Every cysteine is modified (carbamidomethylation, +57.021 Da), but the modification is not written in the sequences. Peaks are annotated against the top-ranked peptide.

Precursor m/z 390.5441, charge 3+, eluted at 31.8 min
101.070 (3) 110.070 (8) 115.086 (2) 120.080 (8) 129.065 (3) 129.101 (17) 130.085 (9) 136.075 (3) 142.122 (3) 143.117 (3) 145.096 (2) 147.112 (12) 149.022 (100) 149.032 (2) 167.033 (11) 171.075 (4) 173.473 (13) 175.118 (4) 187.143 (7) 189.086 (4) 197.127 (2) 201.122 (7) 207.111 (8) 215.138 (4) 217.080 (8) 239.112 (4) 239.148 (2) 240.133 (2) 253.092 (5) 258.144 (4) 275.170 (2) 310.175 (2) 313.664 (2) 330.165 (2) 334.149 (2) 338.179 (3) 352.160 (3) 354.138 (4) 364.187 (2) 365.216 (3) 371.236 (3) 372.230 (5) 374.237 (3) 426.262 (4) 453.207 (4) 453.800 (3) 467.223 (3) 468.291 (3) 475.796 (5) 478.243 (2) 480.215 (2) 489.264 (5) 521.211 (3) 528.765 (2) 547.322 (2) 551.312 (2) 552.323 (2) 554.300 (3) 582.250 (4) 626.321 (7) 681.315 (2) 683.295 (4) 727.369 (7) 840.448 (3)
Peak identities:
m/z 147.11: y1 +K
m/z 275.17: y2 +Q
m/z 374.24: y3 +V
m/z 489.26: y4 +D
m/z 626.32: y5 +H
m/z 313.66: y5++
m/z 727.37: y6 +T
m/z 364.19: y6++
m/z 840.45: y7 +L
m/z 478.24: y8++ +D
m/z 528.77: y9++ +T
m/z 215.14: b2 +IT
m/z 330.17: b3 +D
m/z 129.10: y1-H2O
m/z 130.09: y1-NH3
m/z 258.14: y2-NH3
m/z 197.13: b2-H2O
m/z 187.14: a2
m/z 352.16: int HDV
m/z 354.14: int THD
m/z 453.21: int THDV
m/z 467.22: int DLTH
m/z 480.22: int HDVQ
m/z 101.07: imm. Q
m/z 110.07: imm. H
ID: ITDLTHDVQK
Confidence: 99%
Modified residues: none
Mass error: +1.4 ppm
Backbone bonds with an ion: 9 of 9
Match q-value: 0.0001
Observed mass: 1168.610 Da

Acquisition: The sample was sourced from Labeo rohita. Protease for the digest: trypsin. Instrument: Orbitrap Fusion (fragmentation by HCD).